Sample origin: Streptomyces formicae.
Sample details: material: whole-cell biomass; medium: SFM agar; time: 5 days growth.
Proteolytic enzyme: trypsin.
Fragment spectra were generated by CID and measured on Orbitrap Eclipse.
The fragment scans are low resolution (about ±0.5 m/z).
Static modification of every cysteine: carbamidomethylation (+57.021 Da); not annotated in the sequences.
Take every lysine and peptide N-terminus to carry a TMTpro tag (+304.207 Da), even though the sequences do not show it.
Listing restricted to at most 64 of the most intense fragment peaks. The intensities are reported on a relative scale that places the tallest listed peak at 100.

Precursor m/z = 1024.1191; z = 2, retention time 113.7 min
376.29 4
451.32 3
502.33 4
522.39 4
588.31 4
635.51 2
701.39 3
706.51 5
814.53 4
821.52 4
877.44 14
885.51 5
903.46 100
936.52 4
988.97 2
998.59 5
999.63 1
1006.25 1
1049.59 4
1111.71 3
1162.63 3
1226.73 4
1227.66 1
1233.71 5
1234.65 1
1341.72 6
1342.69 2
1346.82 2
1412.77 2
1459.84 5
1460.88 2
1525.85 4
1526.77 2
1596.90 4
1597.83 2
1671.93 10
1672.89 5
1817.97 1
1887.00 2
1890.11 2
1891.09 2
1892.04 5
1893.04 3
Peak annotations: 451.32 is y1, 522.39 is y2, 635.51 is y3, 706.51 is y4, 821.52 is y5, 936.52 is y6, 1049.59 is y7, 1162.63 is y8, 1233.71 is y9, 1346.82 is y10, 1459.84 is y11, 1671.93 is y13, 376.29 is b1, 588.31 is b3, 701.39 is b4, 814.53 is b5, 885.51 is b6, 998.59 is b7, 1111.71 is b8, 1226.73 is b9, 1341.72 is b10, 1412.77 is b11, 1525.85 is b12, 1596.90 is b13, 999.63 is b7 isotope, 1227.66 is b9 isotope, 1234.65 is y9 isotope, 1342.69 is b10 isotope, 1460.88 is y11 isotope, 1526.77 is b12 isotope, 1597.83 is b13 isotope, 1672.89 is y13 isotope
Top candidate: APDLLALLDDALAK
Probability correct: 99%
Elemental formula: C81[13C]14H161N17[15N]4O27
Error: +0.7 ppm
Bonds covered: 12 of 13
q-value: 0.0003
Protein: Putative D-aminoacylase (KY5_5126c, A0A291QF86)
Position in protein: 270-283
Organism: Streptomyces formicae
Residues the ladder does not order: P2-D3